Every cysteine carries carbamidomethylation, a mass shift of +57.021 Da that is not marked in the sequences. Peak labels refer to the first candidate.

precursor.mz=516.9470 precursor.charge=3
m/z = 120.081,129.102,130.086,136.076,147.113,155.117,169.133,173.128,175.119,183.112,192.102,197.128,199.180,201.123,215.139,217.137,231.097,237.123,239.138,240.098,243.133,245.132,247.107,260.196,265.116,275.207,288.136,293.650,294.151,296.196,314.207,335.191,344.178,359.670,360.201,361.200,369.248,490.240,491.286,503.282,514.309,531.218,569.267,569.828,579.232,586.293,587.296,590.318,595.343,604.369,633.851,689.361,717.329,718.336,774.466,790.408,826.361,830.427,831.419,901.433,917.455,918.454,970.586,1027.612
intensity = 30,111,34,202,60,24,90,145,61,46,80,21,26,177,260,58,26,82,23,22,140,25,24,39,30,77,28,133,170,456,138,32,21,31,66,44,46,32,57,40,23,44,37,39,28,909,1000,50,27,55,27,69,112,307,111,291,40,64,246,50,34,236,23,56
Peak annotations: 147.113 y1+ | 275.207 y2+ | 491.286 y4+ | 604.369 y5+ | 774.466 y7+ | 970.586 y9+ | 1027.612 y10+ | 514.309 y10++ | 265.116 b2+ | 579.232 b5+ | 129.102 y1-H2O+ | 130.086 y1-NH3+ | 569.828 y11-NH3++ | 633.851 y12-H2O++ | 247.107 b2-H2O+ | 237.123 a2+ | 136.076 imm Y
Best candidate: YTEQGPVGLLTDKK, probability 90%
Modifications: none
Formula: C69H113N17O23
Precursor mass error: -0.2 ppm
Share of listed intensity explained: 15%
Backbone bonds with an ion: 8 of 13
Source protein: FMN dependent NADH:quinone oxidoreductase (azoR, A0ABM5M1B0)
Position in protein: 127-140
Measured neutral mass: 1547.819 Da
Stretches of unproven order: Y1-T2, E3-Q4, P6-V7, G8-L9, T11-D12

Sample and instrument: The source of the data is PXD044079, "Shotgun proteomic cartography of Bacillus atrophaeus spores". The sample originates from Bacillus atrophaeus ATCC 9372. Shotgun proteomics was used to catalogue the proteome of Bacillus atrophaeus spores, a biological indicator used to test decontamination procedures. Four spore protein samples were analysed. Sample conditions: strain: ATCC 9372; material: spores; extract: SDS-PAGE single band, trypsin digest. Digest: trypsin. Mass spectrometer: Q Exactive HF.